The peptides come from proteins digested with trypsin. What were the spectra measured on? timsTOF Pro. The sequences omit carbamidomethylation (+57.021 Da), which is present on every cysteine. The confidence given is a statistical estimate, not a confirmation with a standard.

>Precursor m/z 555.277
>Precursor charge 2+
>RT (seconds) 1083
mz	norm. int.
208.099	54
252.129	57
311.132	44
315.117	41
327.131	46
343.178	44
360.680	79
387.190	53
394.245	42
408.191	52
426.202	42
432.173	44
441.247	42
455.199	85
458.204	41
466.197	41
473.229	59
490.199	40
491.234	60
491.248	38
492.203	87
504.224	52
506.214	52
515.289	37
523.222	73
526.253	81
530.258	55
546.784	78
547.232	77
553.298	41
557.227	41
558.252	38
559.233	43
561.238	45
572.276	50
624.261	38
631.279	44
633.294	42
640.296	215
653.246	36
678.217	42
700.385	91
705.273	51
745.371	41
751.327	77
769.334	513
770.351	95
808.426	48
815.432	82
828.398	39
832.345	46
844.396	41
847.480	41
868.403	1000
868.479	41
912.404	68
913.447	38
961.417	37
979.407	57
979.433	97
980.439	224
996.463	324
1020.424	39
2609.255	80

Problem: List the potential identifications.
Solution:
* LQVENSEYK | 0.99

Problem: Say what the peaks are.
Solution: {"y7+": 868.403, "y6+": 769.334, "y8+": 996.463, "y5+": 640.296, "y8-NH3+": 979.433, "y4+": 526.253, "y6-H2O+": 751.327}